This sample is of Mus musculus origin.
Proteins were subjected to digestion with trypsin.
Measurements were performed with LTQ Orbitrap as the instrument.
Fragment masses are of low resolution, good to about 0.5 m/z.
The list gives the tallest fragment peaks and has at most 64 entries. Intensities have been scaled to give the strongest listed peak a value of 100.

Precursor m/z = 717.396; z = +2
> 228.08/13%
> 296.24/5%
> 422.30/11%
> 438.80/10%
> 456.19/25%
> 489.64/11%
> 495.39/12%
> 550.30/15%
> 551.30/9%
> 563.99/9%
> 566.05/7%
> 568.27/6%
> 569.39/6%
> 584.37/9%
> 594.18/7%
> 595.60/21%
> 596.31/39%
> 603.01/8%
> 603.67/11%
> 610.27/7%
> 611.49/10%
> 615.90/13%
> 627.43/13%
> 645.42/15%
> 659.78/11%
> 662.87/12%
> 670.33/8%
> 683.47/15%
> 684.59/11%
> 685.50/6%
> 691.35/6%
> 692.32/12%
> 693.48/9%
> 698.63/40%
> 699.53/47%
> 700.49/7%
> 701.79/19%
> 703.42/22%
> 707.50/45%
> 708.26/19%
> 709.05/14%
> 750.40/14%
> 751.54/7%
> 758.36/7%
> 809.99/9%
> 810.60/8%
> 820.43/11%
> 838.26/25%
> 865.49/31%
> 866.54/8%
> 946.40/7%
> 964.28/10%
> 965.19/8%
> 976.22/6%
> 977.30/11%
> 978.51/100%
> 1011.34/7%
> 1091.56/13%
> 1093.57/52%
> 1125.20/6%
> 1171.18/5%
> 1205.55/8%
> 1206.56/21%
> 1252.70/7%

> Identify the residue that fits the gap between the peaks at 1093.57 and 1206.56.
With a residue mass of 113.08, leucine or isoleucine (L/I) matches the gap of 112.99.

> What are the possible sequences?
LNIDPATITWQR(+6.02), probability 99%

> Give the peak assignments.
b(2) 228.08, b(4) 456.19, y(8)(2+) 489.64, y(4) 596.31, y(5)-H2O 691.35, y(5)-NH3 692.32, b(8)-H2O 820.43, y(8) 978.51, y(9) 1093.57, y(10) 1206.56

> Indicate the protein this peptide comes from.
Monofunctional C1-tetrahydrofolate synthase, mitochondrial (Mthfd1l, Q3V3R1), residues 563 to 574.

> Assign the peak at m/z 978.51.
m/z 978.51 is labelled y(8), which refers to the last 8 residues (PATITWQR), charge 1+.